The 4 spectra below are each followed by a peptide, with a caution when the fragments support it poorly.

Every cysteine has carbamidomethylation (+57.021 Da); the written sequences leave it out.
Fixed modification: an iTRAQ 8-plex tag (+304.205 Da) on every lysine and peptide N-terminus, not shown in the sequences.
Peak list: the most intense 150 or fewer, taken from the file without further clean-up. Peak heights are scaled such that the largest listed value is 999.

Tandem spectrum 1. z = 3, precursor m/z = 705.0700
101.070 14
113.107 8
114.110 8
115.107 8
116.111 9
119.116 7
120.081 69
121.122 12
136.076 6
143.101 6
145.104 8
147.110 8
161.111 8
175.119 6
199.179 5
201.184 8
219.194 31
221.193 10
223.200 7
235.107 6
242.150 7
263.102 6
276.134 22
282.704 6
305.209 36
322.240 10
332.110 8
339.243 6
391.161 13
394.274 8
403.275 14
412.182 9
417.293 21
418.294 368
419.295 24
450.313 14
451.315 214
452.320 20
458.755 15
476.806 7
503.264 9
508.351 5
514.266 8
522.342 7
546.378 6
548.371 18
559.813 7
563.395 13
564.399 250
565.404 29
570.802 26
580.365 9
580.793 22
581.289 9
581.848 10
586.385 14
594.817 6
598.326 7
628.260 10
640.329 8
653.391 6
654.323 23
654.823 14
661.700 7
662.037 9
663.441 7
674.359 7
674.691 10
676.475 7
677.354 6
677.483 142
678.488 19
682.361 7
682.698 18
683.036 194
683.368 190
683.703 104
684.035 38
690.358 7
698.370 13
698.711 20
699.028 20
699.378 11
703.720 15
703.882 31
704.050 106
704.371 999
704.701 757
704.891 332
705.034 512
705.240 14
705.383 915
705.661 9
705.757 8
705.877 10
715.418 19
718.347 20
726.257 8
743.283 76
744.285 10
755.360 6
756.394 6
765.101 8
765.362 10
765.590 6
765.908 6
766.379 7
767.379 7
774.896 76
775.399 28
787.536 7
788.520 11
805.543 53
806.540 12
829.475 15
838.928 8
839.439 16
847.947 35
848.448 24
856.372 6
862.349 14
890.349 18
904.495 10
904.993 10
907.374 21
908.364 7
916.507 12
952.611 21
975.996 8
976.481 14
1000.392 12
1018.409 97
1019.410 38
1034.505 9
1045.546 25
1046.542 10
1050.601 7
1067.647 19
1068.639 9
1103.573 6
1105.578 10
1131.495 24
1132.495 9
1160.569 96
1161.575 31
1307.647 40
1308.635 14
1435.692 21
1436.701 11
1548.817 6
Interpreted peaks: 451.315 is y1 +K, 564.399 is y2 +L, 282.704 is y2^2+, 677.483 is y3 +L, 339.243 is y3^2+, 805.543 is y4 +Q, 403.275 is y4^2+, 952.611 is y5 +F, 476.806 is y5^2+, 1067.647 is y6 +D, 847.947 is y12^2+, 418.294 is b1 +I, 586.385 is b3 +PA, 715.418 is b4 +Q(deam), 829.475 is b5 +N, 916.507 is b6 +S, 1045.546 is b7 +E, 1160.569 is b8 +D, 1307.647 is b9 +F, 1435.692 is b10 +Q, 787.536 is y4-18, 788.520 is y4-17, 1050.601 is y6-17, 838.928 is y12-18^2+, 839.439 is y12-17^2+, 235.107 is internal-DF-28, 242.150 is internal-QL, 263.102 is internal-DF, 276.134 is internal-FQ, 332.110 is internal-SED, 391.161 is internal-DFQ, 412.182 is internal-PAQ(deam)N, 628.260 is internal-PAQ(deam)NSE, 101.070 is imm Q, 305.209 is tag ion, 113.107 is reporter ion, 114.110 is reporter ion, 115.107 is reporter ion, 116.111 is reporter ion, 119.116 is reporter ion, 121.122 is reporter ion, 419.295 is b1 isotope, 452.320 is y1 isotope, 565.404 is y2 isotope, 678.488 is y3 isotope, 806.540 is y4 isotope, 848.448 is y12^2+ isotope, 1046.542 is b7 isotope, 1161.575 is b8 isotope, 1436.701 is b10 isotope
ID: IPAQ(deam)NSEDFQLLK at M+1
Assignment confidence: likely, 70%
Next best: IPAQN(deam)SEDFQLLK at M+1 [unlikely, 15%]

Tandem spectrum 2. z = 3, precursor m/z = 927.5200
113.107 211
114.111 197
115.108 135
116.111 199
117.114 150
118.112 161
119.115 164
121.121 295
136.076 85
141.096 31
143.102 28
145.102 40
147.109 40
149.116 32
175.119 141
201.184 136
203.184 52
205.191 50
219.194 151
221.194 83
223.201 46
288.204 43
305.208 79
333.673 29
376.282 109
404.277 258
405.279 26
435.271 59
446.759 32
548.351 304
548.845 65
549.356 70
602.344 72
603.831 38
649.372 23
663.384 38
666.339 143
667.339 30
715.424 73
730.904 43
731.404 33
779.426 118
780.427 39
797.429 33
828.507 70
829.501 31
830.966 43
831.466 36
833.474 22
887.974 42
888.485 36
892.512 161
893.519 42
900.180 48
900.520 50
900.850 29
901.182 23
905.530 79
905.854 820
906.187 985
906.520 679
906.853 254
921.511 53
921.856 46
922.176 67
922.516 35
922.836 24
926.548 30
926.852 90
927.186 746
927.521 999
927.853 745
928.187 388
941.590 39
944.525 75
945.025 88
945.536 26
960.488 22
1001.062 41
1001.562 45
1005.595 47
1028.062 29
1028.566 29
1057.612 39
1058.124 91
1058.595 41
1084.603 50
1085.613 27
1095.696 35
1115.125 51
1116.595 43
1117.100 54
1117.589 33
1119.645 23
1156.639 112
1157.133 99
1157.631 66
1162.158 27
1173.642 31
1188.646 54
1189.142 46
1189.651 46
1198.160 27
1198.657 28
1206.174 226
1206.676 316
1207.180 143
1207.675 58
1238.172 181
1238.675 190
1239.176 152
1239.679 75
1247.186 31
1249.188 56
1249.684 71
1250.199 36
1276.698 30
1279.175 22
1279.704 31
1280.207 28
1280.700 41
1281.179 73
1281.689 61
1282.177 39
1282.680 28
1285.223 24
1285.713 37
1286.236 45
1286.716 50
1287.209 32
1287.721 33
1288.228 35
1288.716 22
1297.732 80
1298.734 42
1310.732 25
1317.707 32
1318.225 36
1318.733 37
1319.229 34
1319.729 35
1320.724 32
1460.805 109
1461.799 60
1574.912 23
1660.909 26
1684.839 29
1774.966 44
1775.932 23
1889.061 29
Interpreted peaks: 175.119 is y1 +R, 288.204 is y2 +L, 435.271 is y3 +F, 548.351 is y4 +I, 663.384 is y5 +D, 1095.696 is y6 +K, 1297.732 is y8 +SD, 649.372 is y8^2+, 1460.805 is y9 +Y, 730.904 is y9^2+, 1660.909 is y11 +SL, 830.966 is y11^2+, 1774.966 is y12 +N, 887.974 is y12^2+, 944.525 is y13^2+ +I, 1001.062 is y14^2+ +I, 1057.612 is y15^2+ +L, 1115.125 is y16^2+ +D, 1188.646 is y17^2+ +M(ox), 404.277 is b1 +V, 666.339 is b3 +M(ox)D, 779.426 is b4 +L, 892.512 is b5 +I, 1005.595 is b6 +I, 1119.645 is b7 +N, 1116.595 is b14^2+, 1279.704 is y8-18, 1156.639 is y17-64^2+, 602.344 is b3-64, 715.424 is b4-64, 828.507 is b5-64, 941.590 is b6-64, 1238.172 is b16-17^2+, 376.282 is a1, 905.854 is precursor-64^3+, 921.511 is precursor-17^3+, 927.186 is precursor^3+, 136.076 is imm Y, 113.107 is reporter ion, 114.111 is reporter ion, 115.108 is reporter ion, 116.111 is reporter ion, 117.114 is reporter ion, 118.112 is reporter ion, 119.115 is reporter ion, 121.121 is reporter ion, 405.279 is b1 isotope, 549.356 is y4 isotope, 667.339 is b3 isotope, 731.404 is y9^2+ isotope, 780.427 is b4 isotope, 831.466 is y11^2+ isotope, 893.519 is b5 isotope, 906.187 is precursor-64^3+ isotope, 906.520 is precursor-64^3+ 2nd isotope, 906.853 is precursor-64^3+ 3rd isotope, 927.521 is precursor^3+ isotope, 927.853 is precursor^3+ 2nd isotope, 928.187 is precursor^3+ 3rd isotope, 945.025 is y13^2+ isotope, 1001.562 is y14^2+ isotope, 1117.100 is b14^2+ isotope, 1157.133 is y17-64^2+ isotope, 1157.631 is y17-64^2+ 2nd isotope, 1189.142 is y17^2+ isotope, 1189.651 is y17^2+ 2nd isotope, 1238.675 is b16-17^2+ isotope, 1239.176 is b16-17^2+ 2nd isotope, 1239.679 is b16-17^2+ 3rd isotope, 1280.700 is y8-18 isotope, 1298.734 is y8 isotope, 1461.799 is y9 isotope
ID: VM(ox)DLIINSLYSDKDIFLR at M+1
Assignment confidence: confident, 99%

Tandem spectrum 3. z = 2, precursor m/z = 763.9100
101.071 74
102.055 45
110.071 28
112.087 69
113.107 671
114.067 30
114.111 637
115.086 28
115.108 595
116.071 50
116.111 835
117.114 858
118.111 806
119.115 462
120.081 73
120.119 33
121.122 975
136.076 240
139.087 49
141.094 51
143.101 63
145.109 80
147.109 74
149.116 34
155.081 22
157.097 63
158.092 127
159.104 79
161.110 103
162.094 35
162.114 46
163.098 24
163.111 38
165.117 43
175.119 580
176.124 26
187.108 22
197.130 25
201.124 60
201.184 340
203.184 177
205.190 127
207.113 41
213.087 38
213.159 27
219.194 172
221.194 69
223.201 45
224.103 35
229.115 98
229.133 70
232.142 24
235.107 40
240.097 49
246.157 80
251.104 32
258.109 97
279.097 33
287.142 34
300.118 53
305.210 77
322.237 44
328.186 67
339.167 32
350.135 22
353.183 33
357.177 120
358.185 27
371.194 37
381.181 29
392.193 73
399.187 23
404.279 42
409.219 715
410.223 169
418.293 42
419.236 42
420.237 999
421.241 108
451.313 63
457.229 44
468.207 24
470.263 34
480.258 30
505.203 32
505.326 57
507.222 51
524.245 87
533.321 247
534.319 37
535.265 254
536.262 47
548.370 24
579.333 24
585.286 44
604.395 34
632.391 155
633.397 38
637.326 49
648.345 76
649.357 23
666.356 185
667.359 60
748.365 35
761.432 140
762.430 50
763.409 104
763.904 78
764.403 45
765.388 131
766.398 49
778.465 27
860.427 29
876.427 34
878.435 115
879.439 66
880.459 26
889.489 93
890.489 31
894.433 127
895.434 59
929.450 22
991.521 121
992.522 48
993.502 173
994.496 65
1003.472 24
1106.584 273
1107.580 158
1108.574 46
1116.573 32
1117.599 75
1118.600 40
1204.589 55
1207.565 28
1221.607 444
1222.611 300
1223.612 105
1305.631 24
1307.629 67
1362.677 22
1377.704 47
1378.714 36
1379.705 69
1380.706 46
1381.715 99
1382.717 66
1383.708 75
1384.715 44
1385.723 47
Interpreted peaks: 175.119 is y1 +R, 246.157 is y2 +A, 409.219 is y3 +Y, 524.245 is y4 +D, 637.326 is y5 +I, 894.433 is y7 +EQ, 993.502 is y8 +V, 1106.584 is y9 +I, 420.237 is b1 +D, 533.321 is b2 +I, 632.391 is b3 +V, 761.432 is b4 +E, 889.489 is b5 +Q, 1117.599 is b7 +ID, 158.092 is y1-17, 229.133 is y2-17, 392.193 is y3-17, 507.222 is y4-17, 748.365 is y6-17, 876.427 is y7-18, 505.326 is a2, 604.395 is a3, 763.409 is precursor^2+, 207.113 is internal-YA-28, 213.159 is internal-IV, 235.107 is internal-YA, 240.097 is internal-EQ-18, 251.104 is internal-DY-28, 258.109 is internal-EQ, 279.097 is internal-DY, 339.167 is internal-VEQ-18, 350.135 is internal-DYA, 353.183 is internal-EQI-18, 357.177 is internal-VEQ, 371.194 is internal-EQI, 470.263 is internal-IVEQ, 101.071 is imm Q, 102.055 is imm E, 112.087 is imm R-17, 136.076 is imm Y, 305.210 is tag ion, 113.107 is reporter ion, 114.111 is reporter ion, 115.108 is reporter ion, 116.111 is reporter ion, 117.114 is reporter ion, 118.111 is reporter ion, 119.115 is reporter ion, 120.119 is reporter ion, 121.122 is reporter ion, 176.124 is y1 isotope, 410.223 is y3 isotope, 421.241 is b1 isotope, 633.397 is b3 isotope, 762.430 is b4 isotope, 763.904 is precursor^2+ isotope, 764.403 is precursor^2+ 2nd isotope, 890.489 is b5 isotope, 895.434 is y7 isotope, 1107.580 is y9 isotope, 1108.574 is y9 2nd isotope, 1118.600 is b7 isotope
ID: DIVEQIDYAR at M+1
Assignment confidence: confident, 99%

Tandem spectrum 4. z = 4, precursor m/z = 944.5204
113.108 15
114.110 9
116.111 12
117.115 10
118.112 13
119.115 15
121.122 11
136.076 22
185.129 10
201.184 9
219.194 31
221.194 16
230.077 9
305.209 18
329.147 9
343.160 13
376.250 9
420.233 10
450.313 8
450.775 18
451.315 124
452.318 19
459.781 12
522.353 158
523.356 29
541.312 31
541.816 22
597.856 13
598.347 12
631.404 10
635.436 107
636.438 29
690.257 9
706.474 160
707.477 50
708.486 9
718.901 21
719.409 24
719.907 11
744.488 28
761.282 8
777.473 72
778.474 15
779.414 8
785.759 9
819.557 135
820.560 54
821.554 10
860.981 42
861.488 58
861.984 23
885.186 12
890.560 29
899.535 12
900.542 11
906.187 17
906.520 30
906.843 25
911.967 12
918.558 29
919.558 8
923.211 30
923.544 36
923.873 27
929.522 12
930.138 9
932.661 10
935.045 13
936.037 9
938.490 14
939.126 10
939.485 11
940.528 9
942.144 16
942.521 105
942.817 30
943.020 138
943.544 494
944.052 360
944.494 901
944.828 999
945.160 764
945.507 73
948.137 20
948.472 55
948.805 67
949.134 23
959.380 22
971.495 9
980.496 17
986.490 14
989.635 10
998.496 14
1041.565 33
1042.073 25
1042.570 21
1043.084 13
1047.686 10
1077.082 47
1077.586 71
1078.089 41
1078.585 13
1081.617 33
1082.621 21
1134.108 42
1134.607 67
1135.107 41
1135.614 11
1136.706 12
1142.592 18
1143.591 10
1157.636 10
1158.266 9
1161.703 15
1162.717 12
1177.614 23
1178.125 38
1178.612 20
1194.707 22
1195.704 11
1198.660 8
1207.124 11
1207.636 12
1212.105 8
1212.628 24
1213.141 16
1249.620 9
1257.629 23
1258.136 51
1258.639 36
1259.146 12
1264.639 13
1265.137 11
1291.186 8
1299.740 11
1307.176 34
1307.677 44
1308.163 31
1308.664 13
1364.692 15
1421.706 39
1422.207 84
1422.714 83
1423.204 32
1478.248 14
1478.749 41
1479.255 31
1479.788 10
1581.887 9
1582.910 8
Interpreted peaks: 451.315 is y1 +K, 522.353 is y2 +A, 635.436 is y3 +L, 706.474 is y4 +A, 819.557 is y5 +I, 932.661 is y6 +I, 1047.686 is y7 +D, 1161.703 is y8 +N, 631.404 is b3 +NLV, 918.558 is b6 +SSI, 1081.617 is b7 +Y, 1194.707 is b8 +I, 860.981 is b14^2+, 942.521 is b15^2+ +Y, 1041.565 is b17^2+ +PT, 1077.082 is b18^2+ +A, 1134.108 is b19^2+ +N, 1177.614 is b20^2+ +S, 1257.629 is b21^2+ +C, 1307.176 is b22^2+ +V, 1421.706 is b24^2+ +ND, 1478.248 is b25^2+ +I, 890.560 is a6, 185.129 is internal-IA, 230.077 is internal-ND, 329.147 is internal-VND, 343.160 is internal-NDI, 136.076 is imm Y, 305.209 is tag ion, 113.108 is reporter ion, 114.110 is reporter ion, 116.111 is reporter ion, 117.115 is reporter ion, 118.112 is reporter ion, 119.115 is reporter ion, 121.122 is reporter ion, 452.318 is y1 isotope, 523.356 is y2 isotope, 636.438 is y3 isotope, 707.477 is y4 isotope, 708.486 is y4 2nd isotope, 820.560 is y5 isotope, 861.488 is b14^2+ isotope, 861.984 is b14^2+ 2nd isotope, 919.558 is b6 isotope, 943.020 is b15^2+ isotope, 1042.073 is b17^2+ isotope, 1042.570 is b17^2+ 2nd isotope, 1077.586 is b18^2+ isotope, 1078.089 is b18^2+ 2nd isotope, 1078.585 is b18^2+ 3rd isotope, 1082.621 is b7 isotope, 1134.607 is b19^2+ isotope, 1135.107 is b19^2+ 2nd isotope, 1135.614 is b19^2+ 3rd isotope, 1178.125 is b20^2+ isotope, 1195.704 is b8 isotope, 1258.136 is b21^2+ isotope, 1258.639 is b21^2+ 2nd isotope, 1259.146 is b21^2+ 3rd isotope, 1307.677 is b22^2+ isotope, 1422.207 is b24^2+ isotope, 1422.714 is b24^2+ 2nd isotope, 1423.204 is b24^2+ 3rd isotope, 1478.749 is b25^2+ isotope, 1479.255 is b25^2+ 2nd isotope
ID: NLVSSIYIGQGAGRYPTANSCVNDIIALAK at M+1
Assignment confidence: likely, 80%
Next best: NLVSSIYIGQGAGRYPTANSCVN(deam)DIIALAK [unlikely, 15%]
A deamidated peptide is hard to tell from a heavier isotope of the unmodified one.

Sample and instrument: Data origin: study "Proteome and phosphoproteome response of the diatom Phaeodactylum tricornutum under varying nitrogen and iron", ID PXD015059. The biological source of the sample is Phaeodactylum tricornutum. Trypsin digestion, iTRAQ 8-plex labelling, fractionation, IMAC phosphopeptide enrichment for phospho runs, LC-MS/MS on LTQ Orbitrap Velos or Velos Pro. Digested with trypsin. The data come from LTQ Orbitrap Velos.